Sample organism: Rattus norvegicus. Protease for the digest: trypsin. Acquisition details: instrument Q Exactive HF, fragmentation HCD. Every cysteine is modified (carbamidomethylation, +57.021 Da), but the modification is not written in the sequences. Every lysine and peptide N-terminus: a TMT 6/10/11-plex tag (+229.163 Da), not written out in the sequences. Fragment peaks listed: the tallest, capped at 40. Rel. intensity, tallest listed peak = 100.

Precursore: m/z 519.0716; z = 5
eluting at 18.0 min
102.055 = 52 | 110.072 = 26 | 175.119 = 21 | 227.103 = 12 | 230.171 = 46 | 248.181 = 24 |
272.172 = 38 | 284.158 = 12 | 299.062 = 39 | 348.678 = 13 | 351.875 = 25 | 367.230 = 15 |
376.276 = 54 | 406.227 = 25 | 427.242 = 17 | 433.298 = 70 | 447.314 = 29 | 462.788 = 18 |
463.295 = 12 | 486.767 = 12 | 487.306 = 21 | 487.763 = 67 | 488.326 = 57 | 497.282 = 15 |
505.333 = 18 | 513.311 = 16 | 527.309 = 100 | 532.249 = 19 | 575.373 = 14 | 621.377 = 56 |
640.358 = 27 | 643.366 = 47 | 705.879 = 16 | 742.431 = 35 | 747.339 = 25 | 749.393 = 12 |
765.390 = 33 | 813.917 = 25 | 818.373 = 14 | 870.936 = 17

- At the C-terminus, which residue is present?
  Lysine (K)

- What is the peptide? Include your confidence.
  HEAEKPEMSENTETSGK
P(correct): 99%

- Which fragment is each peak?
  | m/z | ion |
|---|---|
| 102.055 | E immonium |
| 110.072 | H immonium |
| 227.103 | int(PE) |
| 230.171 | intact tag |
| 284.158 | b3++ |
| 348.678 | b4++ |
| 351.875 | b5+++ |
| 367.230 | b1 |
| 376.276 | y1 |
| 427.242 | b7+++ |
| 433.298 | y2 |
| 487.306 | int(EK) |
| 527.309 | b5++ |
| 621.377 | y4 |
| 640.358 | b7++ |
| 705.879 | b8++ |
| 749.393 | b9++ |
| 813.917 | b10++ |
| 870.936 | b11++ |

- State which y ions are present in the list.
  y1, y2 and y4.

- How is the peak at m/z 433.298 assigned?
  m/z 433.298 corresponds to y2, i.e. the last 2 residues (GK), charge 1+.

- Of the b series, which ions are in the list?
  b1, b3, b4, b5, b7, b8, b9, b10 and b11.